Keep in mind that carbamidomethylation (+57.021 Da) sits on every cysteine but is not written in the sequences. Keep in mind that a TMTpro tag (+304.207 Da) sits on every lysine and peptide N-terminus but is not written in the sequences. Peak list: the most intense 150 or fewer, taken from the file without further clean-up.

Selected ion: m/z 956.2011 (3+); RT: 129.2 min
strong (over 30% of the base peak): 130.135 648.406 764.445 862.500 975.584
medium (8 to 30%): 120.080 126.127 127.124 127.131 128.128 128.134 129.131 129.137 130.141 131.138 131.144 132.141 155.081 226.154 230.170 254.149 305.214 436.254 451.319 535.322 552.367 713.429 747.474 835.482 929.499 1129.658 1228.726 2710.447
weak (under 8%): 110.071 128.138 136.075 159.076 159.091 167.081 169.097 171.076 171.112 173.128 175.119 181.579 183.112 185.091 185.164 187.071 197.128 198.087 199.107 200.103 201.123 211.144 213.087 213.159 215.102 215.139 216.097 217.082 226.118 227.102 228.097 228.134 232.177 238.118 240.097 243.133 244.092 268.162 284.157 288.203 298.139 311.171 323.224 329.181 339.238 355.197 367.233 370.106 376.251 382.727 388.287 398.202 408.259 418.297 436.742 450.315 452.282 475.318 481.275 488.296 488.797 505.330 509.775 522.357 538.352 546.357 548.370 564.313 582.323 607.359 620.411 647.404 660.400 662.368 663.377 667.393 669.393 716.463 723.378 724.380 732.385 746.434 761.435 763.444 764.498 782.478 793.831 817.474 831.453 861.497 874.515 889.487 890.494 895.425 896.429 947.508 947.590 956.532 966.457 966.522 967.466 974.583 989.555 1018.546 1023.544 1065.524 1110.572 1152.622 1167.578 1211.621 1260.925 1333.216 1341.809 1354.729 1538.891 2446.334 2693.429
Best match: MVLVDLPGVINTVTSGMAPDTK - 0.99
Modifications: only the fixed ones
Theoretical neutral mass: 2865.5841 Da
Intensity explained: 74%
Backbone bonds with an ion: 18 of 21
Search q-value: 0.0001
Precursor neutral mass: 2865.581 Da
Explained peaks:
451.319	y1
552.367	y2
667.393	y3
764.445	y4
382.727	y4^2
835.482	y5
966.522	y6
1023.544	y7
1110.572	y8
1211.621	y9
436.254	b1
535.322	b2
648.406	b3
747.474	b4
862.500	b5
975.584	b6
1129.658	b8
1228.726	b9
1341.809	b10
746.434	y4-H2O
817.474	y5-H2O
1538.891	b12-H2O
408.259	a1
620.411	a3
947.590	a6
155.081	internal PG
169.097	internal AP
173.128	internal TV-CO
183.112	internal TV-H2O
185.091	internal PD-CO
185.164	internal VL-CO
198.087	internal NT-H2O
201.123	internal TV
211.144	internal LP
213.087	internal PD
213.159	internal VL
215.102	internal VD
216.097	internal NT
217.082	internal DT
228.134	internal IN
254.149	internal PGV
311.171	internal INT-H2O
329.181	internal INT
367.233	internal LPGV
481.275	internal PGVIN
582.323	internal PGVINT
305.214	tag ion
126.127	tag reporter
127.124	tag reporter
127.131	tag reporter
128.128	tag reporter
128.134	tag reporter
128.138	tag reporter
129.131	tag reporter
129.137	tag reporter
130.135	tag reporter
130.141	tag reporter
131.138	tag reporter
131.144	tag reporter
132.141	tag reporter

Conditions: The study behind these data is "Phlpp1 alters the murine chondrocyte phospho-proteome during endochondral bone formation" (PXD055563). Sampled organism(s): Mus musculus. Sample details: material: chondrocytes; extract: total protein (unenriched); fraction: 12. Cleaved with trypsin. Tandem mass spectra were obtained on Orbitrap Fusion Lumos.